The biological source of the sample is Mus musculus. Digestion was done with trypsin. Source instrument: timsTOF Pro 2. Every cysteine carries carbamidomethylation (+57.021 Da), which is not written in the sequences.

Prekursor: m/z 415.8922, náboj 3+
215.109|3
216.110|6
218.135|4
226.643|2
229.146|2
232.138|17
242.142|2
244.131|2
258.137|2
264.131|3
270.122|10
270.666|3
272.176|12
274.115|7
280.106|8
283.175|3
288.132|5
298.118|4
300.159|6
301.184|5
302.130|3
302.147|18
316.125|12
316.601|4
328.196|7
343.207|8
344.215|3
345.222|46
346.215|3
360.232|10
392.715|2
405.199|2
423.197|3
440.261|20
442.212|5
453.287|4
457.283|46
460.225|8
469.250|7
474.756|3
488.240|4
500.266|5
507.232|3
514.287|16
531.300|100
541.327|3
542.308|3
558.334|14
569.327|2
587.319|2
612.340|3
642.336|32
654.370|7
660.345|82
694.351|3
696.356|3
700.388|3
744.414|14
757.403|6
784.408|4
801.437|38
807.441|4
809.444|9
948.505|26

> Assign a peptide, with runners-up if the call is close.
1) SLPFGWTPGKR - 0.98

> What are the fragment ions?
229.15,y4++
270.67,y5-H2O++
283.18,internal-PGK
302.15,internal-PFG
343.21,y3-NH3
360.23,y3
392.72,y7-NH3++
440.26,y4-NH3
457.28,y4
474.76,y8++
514.29,y9-H2O++
558.33,y5
744.41,y6
784.41,y7-NH3
801.44,y7
948.51,y8

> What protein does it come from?
Eosinophil peroxidase (Epx, P49290), residues 181 to 191.

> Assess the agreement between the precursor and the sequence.
That is an error of -9.5 ppm, since the calculated m/z is 415.8961.

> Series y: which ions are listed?
y3, y4, y5, y6, y7 and y8.

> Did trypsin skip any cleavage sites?
1, on the C-terminal side of K10.